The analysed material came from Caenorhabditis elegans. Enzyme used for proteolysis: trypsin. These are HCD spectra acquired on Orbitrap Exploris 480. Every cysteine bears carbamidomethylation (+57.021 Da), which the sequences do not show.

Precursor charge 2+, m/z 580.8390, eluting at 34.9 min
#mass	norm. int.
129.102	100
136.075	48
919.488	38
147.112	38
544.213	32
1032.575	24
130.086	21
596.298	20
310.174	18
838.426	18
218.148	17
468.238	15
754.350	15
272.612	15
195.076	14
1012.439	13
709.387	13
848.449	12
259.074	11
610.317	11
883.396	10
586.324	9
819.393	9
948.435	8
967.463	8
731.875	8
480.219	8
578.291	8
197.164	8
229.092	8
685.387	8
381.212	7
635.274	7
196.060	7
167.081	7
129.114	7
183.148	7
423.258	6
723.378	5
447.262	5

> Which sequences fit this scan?
1) KLAYVYLYK (0.99)

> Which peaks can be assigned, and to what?
y1-H2O = 129.102, y1-NH3 = 130.086, imm. Y = 136.075, y1 = 147.112, y2 = 310.174, y3 = 423.258, y4 = 586.324, y5 = 685.387, y6 = 848.449, y7 = 919.488, y8 = 1032.575

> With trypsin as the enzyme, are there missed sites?
The sequence shows 1: after K1.

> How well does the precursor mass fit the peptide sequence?
Calculation gives m/z 580.8393, hence an error of -0.6 ppm.

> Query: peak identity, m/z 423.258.
It is y3 at m/z 423.258: the last 3 residues (LYK), charge 1+.